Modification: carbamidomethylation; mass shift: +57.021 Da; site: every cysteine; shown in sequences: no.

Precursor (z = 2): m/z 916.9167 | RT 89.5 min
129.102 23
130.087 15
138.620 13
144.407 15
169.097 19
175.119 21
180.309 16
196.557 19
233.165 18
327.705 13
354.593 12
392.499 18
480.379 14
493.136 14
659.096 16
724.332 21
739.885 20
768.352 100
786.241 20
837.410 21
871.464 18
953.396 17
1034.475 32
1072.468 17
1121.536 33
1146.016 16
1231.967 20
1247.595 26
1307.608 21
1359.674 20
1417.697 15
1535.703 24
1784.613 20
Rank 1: APEPMGEHFIAESFDR (probable, 90%)
Elemental formula: C81H117N21O26S
Calculated mass: 1831.8199 Da
Matched intensity: 37%
Backbone bonds with an ion: 7 of 15
Taxon: Sparus aurata
Marked peaks: 169.097 b_2; 175.119 y_1; 724.332 y_6; 768.352 y_13^2; 837.410 y_7; 1121.536 y_9; 1307.608 y_11; 1535.703 y_13

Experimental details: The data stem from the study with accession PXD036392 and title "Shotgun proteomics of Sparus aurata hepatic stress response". Sample: Sparus aurata. Sample conditions: material: liver; trial: overcrowding; time: 54 days. The protease here was trypsin. The instrument used was Q Exactive.